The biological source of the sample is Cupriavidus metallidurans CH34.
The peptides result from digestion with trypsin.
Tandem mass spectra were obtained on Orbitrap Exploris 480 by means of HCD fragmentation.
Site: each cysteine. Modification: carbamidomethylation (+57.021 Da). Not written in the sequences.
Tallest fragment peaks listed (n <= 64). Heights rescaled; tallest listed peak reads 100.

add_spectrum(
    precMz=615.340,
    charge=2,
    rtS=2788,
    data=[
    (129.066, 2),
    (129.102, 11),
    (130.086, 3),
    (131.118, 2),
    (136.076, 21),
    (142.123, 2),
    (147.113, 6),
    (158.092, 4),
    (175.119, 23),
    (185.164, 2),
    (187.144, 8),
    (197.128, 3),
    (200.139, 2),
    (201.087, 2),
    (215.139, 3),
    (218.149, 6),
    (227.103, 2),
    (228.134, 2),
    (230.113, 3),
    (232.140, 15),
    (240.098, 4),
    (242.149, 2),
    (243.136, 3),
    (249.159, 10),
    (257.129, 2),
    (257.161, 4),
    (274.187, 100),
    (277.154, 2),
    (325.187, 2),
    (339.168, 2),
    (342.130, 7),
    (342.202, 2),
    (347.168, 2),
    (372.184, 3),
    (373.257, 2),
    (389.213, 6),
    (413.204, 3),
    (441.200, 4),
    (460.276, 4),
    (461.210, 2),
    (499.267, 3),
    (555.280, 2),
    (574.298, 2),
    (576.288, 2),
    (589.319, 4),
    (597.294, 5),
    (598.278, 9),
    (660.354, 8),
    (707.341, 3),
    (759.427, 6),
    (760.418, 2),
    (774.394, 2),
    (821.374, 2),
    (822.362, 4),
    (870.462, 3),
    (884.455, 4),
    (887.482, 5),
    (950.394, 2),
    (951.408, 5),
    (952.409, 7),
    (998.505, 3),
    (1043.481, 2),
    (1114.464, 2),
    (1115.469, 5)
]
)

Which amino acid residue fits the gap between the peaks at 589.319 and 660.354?
They sit 71.035 apart, and that matches alanine (A) (residue mass 71.037).

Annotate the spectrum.
y1-H2O 129.102, y6 660.354, a2 187.144, y7 759.427, y2 218.149, y1 147.113, y8 887.482, y5 589.319, y4 460.276, y8-NH3 870.462, b2 215.139, y9-H2O^2 499.267, y1-NH3 130.086, y9-NH3 998.505, b2-H2O 197.128, b3-H2O 325.187, y2-H2O 200.139

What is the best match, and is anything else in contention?
LTQQVAELEAK [0.99]

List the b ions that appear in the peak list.
b2.

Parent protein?
Protein GrpE (grpE, Q1LPN6), residues 32 to 42.